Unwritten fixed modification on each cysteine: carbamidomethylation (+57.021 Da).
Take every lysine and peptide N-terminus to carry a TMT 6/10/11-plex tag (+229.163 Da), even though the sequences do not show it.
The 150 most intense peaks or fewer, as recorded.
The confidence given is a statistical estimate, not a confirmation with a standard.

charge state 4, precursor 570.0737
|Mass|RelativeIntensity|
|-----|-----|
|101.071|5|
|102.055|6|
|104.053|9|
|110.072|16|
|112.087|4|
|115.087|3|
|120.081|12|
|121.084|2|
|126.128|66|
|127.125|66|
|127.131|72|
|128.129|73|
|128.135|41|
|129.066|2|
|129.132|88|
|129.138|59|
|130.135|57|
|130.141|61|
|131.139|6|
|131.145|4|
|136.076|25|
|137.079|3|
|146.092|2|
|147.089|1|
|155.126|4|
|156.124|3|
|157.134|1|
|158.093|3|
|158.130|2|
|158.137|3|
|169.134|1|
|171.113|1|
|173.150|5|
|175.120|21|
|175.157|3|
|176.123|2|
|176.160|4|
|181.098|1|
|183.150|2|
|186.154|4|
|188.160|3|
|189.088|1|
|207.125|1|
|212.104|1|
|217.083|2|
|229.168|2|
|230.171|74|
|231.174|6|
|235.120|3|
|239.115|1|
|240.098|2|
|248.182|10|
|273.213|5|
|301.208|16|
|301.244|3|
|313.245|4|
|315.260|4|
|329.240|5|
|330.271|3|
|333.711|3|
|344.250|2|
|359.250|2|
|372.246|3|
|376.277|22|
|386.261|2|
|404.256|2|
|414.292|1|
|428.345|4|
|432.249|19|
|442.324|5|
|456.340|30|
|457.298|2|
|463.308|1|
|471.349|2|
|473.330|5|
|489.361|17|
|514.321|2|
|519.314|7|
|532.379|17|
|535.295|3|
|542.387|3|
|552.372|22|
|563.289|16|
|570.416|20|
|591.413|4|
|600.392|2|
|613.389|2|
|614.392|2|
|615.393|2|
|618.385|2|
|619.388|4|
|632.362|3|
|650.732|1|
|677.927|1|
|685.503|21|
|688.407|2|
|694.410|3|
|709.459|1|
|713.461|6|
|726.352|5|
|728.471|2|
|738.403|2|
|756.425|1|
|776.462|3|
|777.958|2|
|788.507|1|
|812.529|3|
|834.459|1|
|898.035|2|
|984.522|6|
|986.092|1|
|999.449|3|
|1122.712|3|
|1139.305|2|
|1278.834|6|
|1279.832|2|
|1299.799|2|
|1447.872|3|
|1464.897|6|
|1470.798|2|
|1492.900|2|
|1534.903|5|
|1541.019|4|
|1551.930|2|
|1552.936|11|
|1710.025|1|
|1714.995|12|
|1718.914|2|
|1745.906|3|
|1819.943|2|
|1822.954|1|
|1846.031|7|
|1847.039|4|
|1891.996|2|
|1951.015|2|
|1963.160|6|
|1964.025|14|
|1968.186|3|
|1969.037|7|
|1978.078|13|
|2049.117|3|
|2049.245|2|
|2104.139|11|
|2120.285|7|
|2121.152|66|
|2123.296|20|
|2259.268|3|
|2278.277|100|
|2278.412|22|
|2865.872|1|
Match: AMMYSGELKFEKR (0.99)
Chemical formula: C94[13C]12H172N21[15N]3O26S2
Calculated mass: 2276.2630 Da
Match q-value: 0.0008
Neutral mass: 2276.266 Da
Residues the ladder does not order: G6-E7, L8-E11
Ions assigned: 102.055 -> E immonium | 104.053 -> M immonium | 112.087 -> R-NH3 immonium | 120.081 -> F immonium | 121.084 -> F immonium isotope | 126.128 -> tag reporter | 127.125 -> tag reporter | 127.131 -> tag reporter | 128.129 -> tag reporter | 128.135 -> tag reporter | 129.132 -> tag reporter | 129.138 -> tag reporter | 130.135 -> tag reporter | 130.141 -> tag reporter | 131.139 -> tag reporter | 131.145 -> tag reporter | 136.076 -> Y immonium | 137.079 -> Y immonium isotope | 158.093 -> y1-NH3+ | 175.120 -> y1+ | 176.123 -> y1+ isotope | 230.171 -> cleaved tag | 231.174 -> cleaved tag isotope | 273.213 -> a1+ | 301.208 -> b1+ | 404.256 -> a2+ | 432.249 -> b2+ | 532.379 -> y2+ | 535.295 -> a3+ | 563.289 -> b3+ | 600.392 -> ELK internal | 726.352 -> b4+ | 776.462 -> y9++ | 999.449 -> b7+ | 1278.834 -> y6+ | 1279.832 -> y6+ isotope | 1447.872 -> y8-NH3+ | 1464.897 -> y8+ | 1534.903 -> y9-NH3+ | 1551.930 -> y9+ | 1714.995 -> y10+ | 1745.906 -> b11+ | 1846.031 -> y11+ | 1847.039 -> y11+ isotope

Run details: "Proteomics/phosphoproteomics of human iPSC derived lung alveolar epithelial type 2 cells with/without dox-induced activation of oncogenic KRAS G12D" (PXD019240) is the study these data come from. The sample analysed here came from Homo sapiens. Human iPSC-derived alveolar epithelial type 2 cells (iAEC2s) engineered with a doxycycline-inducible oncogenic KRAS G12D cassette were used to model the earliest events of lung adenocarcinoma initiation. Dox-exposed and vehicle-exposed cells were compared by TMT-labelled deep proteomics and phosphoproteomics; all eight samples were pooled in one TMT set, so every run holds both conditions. Proteins were cut into peptides with trypsin. Data were collected on Q Exactive HF-X. Note that fragments of known charge are reported as if singly charged.